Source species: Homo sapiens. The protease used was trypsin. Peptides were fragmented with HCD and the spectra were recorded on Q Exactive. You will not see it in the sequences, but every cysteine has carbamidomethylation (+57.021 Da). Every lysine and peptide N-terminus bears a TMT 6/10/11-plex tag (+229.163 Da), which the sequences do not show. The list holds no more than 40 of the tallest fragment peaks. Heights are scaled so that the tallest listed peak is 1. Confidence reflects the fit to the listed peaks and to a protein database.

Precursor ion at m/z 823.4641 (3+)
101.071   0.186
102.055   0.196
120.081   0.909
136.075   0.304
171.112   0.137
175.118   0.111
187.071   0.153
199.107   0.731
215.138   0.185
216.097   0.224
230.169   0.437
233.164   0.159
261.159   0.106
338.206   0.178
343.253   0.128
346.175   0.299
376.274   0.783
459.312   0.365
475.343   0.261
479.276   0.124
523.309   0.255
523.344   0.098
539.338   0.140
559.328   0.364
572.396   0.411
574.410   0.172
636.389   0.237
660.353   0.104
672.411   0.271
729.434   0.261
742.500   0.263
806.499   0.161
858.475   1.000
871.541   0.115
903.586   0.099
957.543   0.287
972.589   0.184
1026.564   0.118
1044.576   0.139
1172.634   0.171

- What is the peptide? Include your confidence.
  ITDIGEVSQFLTEGIIM[Oxidation]K 99%

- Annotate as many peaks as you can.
  immonium Q = 101.071; immonium E = 102.055; immonium F = 120.081; IG internal = 171.112; GE internal = 187.071; LT internal = 215.138; SQ internal = 216.097; whole tag = 230.169; FL-CO internal = 233.164; FL internal = 261.159; b1 = 343.253; y1 = 376.274; y2-CH4SO = 459.312; y2 = 523.309; b3 = 559.328; y3-CH4SO = 572.396; y3 = 636.389; b4 = 672.411; b5 = 729.434; y5-CH4SO = 742.500; y5 = 806.499; b6 = 858.475; y6-CH4SO = 871.541; b7 = 957.543; y7-CH4SO = 972.589; b8-H2O = 1026.564; b8 = 1044.576; b9 = 1172.634

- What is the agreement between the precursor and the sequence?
  With a calculated m/z of 823.4623, the error comes to +2.2 ppm.

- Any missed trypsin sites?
  Count: 0.

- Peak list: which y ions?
  y1, y2, y3 and y5.

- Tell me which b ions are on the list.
  b1, b3, b4, b5, b6, b7, b8 and b9.